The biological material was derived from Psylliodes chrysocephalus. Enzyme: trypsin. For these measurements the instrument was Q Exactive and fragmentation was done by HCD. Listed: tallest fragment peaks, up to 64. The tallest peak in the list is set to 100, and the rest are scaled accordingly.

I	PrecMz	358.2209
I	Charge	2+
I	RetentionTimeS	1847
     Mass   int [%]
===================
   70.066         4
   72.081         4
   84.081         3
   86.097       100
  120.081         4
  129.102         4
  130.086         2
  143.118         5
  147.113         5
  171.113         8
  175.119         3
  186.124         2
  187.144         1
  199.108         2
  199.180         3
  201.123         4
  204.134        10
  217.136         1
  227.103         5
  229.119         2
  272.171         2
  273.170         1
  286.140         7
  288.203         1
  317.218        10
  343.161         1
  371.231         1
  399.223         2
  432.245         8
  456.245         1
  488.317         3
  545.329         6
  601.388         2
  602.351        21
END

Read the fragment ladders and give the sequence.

With a charge of 2+, the precursor at m/z 358.2209 amounts to 714.427 Da as a neutral molecule.

From the C-terminus, the y series, with water plus one proton (19.018) as its origin:
y1 147.113: +128.095 = K
y2 204.134: +57.021 = G
y3 317.218: +113.084 = L/I
y4 432.245: +115.027 = D
y5 545.329: +113.084 = L/I
y6 602.351: +57.022 = G
Gap between the last y ion and the whole peptide (MH+): 113.08 = L/I

The b series goes from the N-terminus, and its starting value is a proton (1.007):
b2 171.113: +170.106 = a gap that could be A + V, or G + L/I
b4 399.223: +228.110 = a gap that could be D + L/I, or E + V, or M + P
The whole peptide (MH+ - H2O) lies 298.20 above the last b ion, matching an unread stretch

The sequence assigned to this spectrum is LGIDLGK, and its computed mass is 714.428 Da. The mass differences alone cannot distinguish L from I.

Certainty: 0.99
Interpreted peaks:
y1: 147.113
y2: 204.134
y3: 317.218
y4: 432.245
y5: 545.329
y5 2+: 273.170
y6: 602.351
b2: 171.113
b4: 399.223
y1-H2O: 129.102
y1-NH3: 130.086
y2-H2O: 186.124
a2: 143.118
a4: 371.231
int ID-CO: 201.123
int ID: 229.119
int GID: 286.140
imm(K-NH3): 84.081
imm(L/I): 86.097